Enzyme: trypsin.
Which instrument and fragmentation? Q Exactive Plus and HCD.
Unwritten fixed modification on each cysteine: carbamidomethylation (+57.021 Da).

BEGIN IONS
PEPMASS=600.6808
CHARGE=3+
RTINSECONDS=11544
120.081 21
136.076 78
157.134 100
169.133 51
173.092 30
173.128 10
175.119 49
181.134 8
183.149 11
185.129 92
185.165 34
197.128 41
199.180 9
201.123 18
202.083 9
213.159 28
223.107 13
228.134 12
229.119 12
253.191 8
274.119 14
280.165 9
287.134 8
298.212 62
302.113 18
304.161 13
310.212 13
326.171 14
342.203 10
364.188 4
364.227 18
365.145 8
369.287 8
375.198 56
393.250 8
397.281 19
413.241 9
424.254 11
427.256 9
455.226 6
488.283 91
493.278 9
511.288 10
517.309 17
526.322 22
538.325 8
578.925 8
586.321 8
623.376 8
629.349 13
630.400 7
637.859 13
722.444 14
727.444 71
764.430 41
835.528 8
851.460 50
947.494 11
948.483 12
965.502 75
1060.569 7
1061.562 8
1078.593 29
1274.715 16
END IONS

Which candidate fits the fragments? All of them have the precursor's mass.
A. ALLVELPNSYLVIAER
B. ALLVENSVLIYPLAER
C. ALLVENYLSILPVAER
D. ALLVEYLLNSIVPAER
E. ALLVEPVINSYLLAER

Answer E: ALLVEPVINSYLLAER.

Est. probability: 99%
Fragment matches: {"175.119": "y1", "304.161": "y2", "375.198": "y3", "488.283": "y4", "764.430": "y6", "851.460": "y7", "965.502": "y8", "1078.593": "y9", "1274.715": "y11", "637.859": "y11(2+)", "185.129": "b2", "298.212": "b3", "397.281": "b4", "526.322": "b5", "623.376": "b6", "722.444": "b7", "835.528": "b8", "287.134": "y2-17", "947.494": "y8-18", "948.483": "y8-17", "1060.569": "y9-18", "1061.562": "y9-17", "629.349": "y11-17(2+)", "157.134": "a2", "369.287": "a4", "169.133": "int. PV-28", "185.165": "int. LV-28", "197.128": "int. PV", "201.123": "int. VE-28", "202.083": "int. NS", "213.159": "int. LV", "228.134": "int. IN", "229.119": "int. VE", "310.212": "int. PVI", "326.171": "int. VEP", "342.203": "int. LVE", "364.188": "int. SYL", "365.145": "int. NSY", "424.254": "int. PVIN", "427.256": "int. LLAE", "511.288": "int. PVINS", "136.076": "imm Y"}